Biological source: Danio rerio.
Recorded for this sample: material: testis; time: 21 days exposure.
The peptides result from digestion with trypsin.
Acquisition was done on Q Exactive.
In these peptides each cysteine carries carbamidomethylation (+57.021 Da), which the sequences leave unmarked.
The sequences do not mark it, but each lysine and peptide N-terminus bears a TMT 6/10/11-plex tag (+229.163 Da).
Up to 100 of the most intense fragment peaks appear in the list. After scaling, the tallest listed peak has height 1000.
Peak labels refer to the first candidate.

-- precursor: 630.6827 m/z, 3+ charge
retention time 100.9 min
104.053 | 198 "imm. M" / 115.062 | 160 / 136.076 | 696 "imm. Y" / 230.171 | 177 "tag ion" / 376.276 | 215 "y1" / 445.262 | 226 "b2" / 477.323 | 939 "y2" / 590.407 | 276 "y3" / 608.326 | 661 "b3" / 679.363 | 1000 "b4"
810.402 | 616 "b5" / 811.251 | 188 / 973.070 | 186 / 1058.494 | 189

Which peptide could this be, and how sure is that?
NTYAMLYDVITK (0.99)

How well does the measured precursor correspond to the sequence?
The m/z calculates to 630.6864, so the error is -5.9 ppm.

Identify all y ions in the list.
y1, y2 and y3.